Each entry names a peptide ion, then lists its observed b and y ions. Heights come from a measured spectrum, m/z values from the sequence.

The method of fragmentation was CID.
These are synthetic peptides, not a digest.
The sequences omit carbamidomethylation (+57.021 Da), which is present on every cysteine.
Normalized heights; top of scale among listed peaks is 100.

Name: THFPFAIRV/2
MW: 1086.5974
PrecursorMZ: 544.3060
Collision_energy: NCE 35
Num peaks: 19
239.11 49 b2
274.19 2 y2
303.19 1 y5(2+)
351.72 1 y6(2+)
386.18 77 b3
387.27 14 y3
407.72 1 b7(2+)
425.25 4 y7(2+)
458.31 1 y4
483.24 1 b4
485.77 6 b8(2+)
493.78 7 y8(2+)
605.38 2 y5
630.30 1 b5
701.34 1 b6
702.43 100 y6
814.42 2 b7
849.50 76 y7
970.53 1 b8

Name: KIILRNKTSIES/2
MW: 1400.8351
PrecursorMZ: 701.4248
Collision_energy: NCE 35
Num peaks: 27
235.09 1 y2
242.19 1 b2
348.18 1 y3
355.27 2 b3
433.80 2 b7(2+)
435.21 1 y4
468.35 3 b4
484.32 3 b8(2+)
524.29 1 y9(2+)
527.84 5 b9(2+)
536.26 2 y5
580.84 11 y10(2+)
584.38 56 b10(2+)
624.46 5 b5
637.38 12 y11(2+)
648.90 100 b11(2+)
664.35 3 y6
738.50 4 b6
778.39 2 y7
866.59 18 b7
934.50 4 y8
967.64 5 b8
1047.58 6 y9
1054.67 2 b9
1160.66 9 y10
1167.76 3 b10
1273.75 2 y11

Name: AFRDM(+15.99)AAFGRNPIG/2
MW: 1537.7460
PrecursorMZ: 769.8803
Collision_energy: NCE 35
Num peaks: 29
219.11 1 b2
286.18 8 y3
375.21 13 b3
390.18 1 b7(2+)
400.22 5 y4
416.23 1 y8(2+)
490.24 100 b4
492.22 2 b9(2+)
525.26 9 y10(2+)
556.32 13 y5
570.27 39 b10(2+)
613.34 38 y6
627.30 72 b11(2+)
637.28 13 b5
660.83 8 y12(2+)
675.82 11 b12(2+)
708.31 19 b6
732.36 38 b13(2+)
734.36 17 y13(2+)
760.41 55 y7
779.35 8 b7
831.45 13 y8
902.48 16 y9
926.42 5 b8
983.44 5 b9
1049.52 59 y10
1139.54 7 b10
1164.55 13 y11
1253.58 1 b11

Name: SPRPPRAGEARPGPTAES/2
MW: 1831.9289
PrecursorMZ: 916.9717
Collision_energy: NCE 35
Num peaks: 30
306.13 1 y3
341.19 2 b3
407.18 1 y4
438.25 1 b4
504.23 1 y5
536.26 1 y11(2+)
561.25 1 y6
588.32 2 b11(2+)
658.30 3 y7
665.36 1 b13(2+)
691.40 1 b6
698.35 1 y14(2+)
746.88 2 y15(2+)
762.44 1 b7
764.41 1 b15(2+)
799.93 25 b16(2+)
814.41 1 y8
819.46 4 b8
824.93 7 y16(2+)
864.45 100 b17(2+)
873.46 11 y17(2+)
885.44 16 y9
948.50 7 b9
1014.49 1 y10
1019.54 1 b10
1071.51 1 y11
1142.54 2 y12
1175.64 1 b11
1298.64 1 y13
1492.75 1 y15

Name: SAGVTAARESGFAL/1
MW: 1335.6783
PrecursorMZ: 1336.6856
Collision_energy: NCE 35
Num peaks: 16
416.21 2 b5
487.25 1 b6
558.29 3 b7
714.39 52 b8
779.40 24 y7
843.43 45 b9
850.44 24 y8
921.48 51 y9
930.46 24 b10
987.49 18 b11
1022.53 23 y10
1121.59 11 y11
1134.55 31 b12
1178.62 76 y12
1205.59 100 b13
1249.65 25 y13

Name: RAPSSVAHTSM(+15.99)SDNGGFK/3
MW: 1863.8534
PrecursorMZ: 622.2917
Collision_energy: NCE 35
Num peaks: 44
228.15 1 b2
250.13 1 b5(2+)
261.64 1 y5(2+)
294.18 4 y2
299.67 3 b6(2+)
325.20 1 b3
335.19 2 b7(2+)
351.20 3 y3
403.72 42 b8(2+)
408.22 8 y4
412.23 3 b4
436.18 2 y8(2+)
454.24 70 b9(2+)
479.70 8 y9(2+)
497.76 20 b10(2+)
499.26 12 b5
522.27 45 y5
530.22 15 y10(2+)
571.27 20 b11(2+)
598.33 49 b6
598.75 49 y11(2+)
614.79 27 b12(2+)
634.27 4 y12(2+)
637.29 5 y6
669.37 100 b7
672.30 54 b13(2+)
724.33 21 y7
727.32 3 y14(2+)
729.33 10 b14(2+)
757.84 4 b15(2+)
786.35 31 b16(2+)
806.43 21 b8
819.36 11 y16(2+)
854.88 7 y17(2+)
859.88 37 b17(2+)
871.36 14 y8
907.47 2 b9
958.39 45 y9
994.51 2 b10
1059.44 38 y10
1141.54 1 b11
1196.50 3 y11
1267.54 1 y12
1343.60 1 b13

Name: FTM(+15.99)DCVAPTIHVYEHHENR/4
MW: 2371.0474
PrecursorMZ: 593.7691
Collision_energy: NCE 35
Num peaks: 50
175.12 1 y1
185.76 1 y4(3+)
231.45 1 y5(3+)
249.12 8 b2
274.46 1 y6(3+)
278.14 7 y4(2+)
289.16 3 y2
346.66 7 y5(2+)
396.16 3 b3
407.52 8 y9(3+)
411.19 2 y6(2+)
418.20 4 y3
445.22 3 y10(3+)
492.72 6 y7(2+)
511.25 67 y12(3+)
534.93 30 y13(3+)
542.25 13 y8(2+)
555.26 7 y4
567.95 14 y14(3+)
606.60 1 b15(3+)
610.78 16 y9(2+)
621.30 15 y15(3+)
645.29 3 b11(2+)
652.29 5 b16(3+)
659.64 12 y16(3+)
667.32 5 y10(2+)
671.22 10 b5
692.32 2 y5
695.30 3 b17(3+)
708.65 48 y17(3+)
717.85 6 y11(2+)
733.32 2 b18(3+)
742.33 8 y18(3+)
766.37 100 y12(2+)
770.28 13 b6
776.35 4 b13(2+)
801.89 27 y13(2+)
821.36 1 y6
841.32 7 b7
851.43 8 y14(2+)
931.44 3 y15(2+)
938.37 1 b8
977.93 1 b16(2+)
984.43 2 y7
988.96 2 y16(2+)
1039.42 1 b9
1042.45 1 b17(2+)
1083.50 1 y8
1099.48 1 b18(2+)
1220.56 1 y9

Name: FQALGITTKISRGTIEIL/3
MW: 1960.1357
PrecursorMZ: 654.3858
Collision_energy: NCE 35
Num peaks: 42
245.19 3 y2
276.13 9 b2
347.17 4 b3
374.23 1 y3
401.25 1 y7(2+)
460.26 3 b4
480.78 1 b9(2+)
487.31 1 y4
517.28 1 b5
537.32 1 b10(2+)
565.35 2 y10(2+)
588.36 5 y5
615.87 1 y11(2+)
630.36 3 b6
658.89 1 b12(2+)
666.40 3 y12(2+)
687.40 1 b13(2+)
722.94 3 y13(2+)
731.41 1 b7
737.92 2 b14(2+)
751.45 16 y14(2+)
794.46 9 b15(2+)
801.48 1 y7
807.99 9 y15(2+)
832.46 2 b8
843.51 96 y16(2+)
858.99 41 b16(2+)
888.51 2 y8
907.54 7 y17(2+)
915.53 100 b17(2+)
960.55 1 b9
1001.60 1 y9
1073.64 1 b10
1129.69 1 y10
1160.67 1 b11
1230.74 1 y11
1316.77 1 b12
1331.79 1 y12
1373.79 1 b13
1501.89 1 y14
1587.92 1 b15
1614.98 1 y15

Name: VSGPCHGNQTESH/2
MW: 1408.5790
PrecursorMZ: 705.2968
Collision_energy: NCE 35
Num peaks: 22
243.11 8 y2
244.13 1 b3
372.15 6 y3
455.19 7 y8(2+)
473.20 12 y4
501.21 2 b5
535.21 11 y9(2+)
583.74 62 y10(2+)
584.25 62 b11(2+)
612.25 100 y11(2+)
627.76 15 b12(2+)
638.27 17 b6
715.30 3 y6
772.32 29 y7
809.34 2 b8
909.38 31 y8
937.39 14 b9
1038.44 11 b10
1069.41 5 y9
1167.48 37 b11
1223.49 4 y11
1254.52 38 b12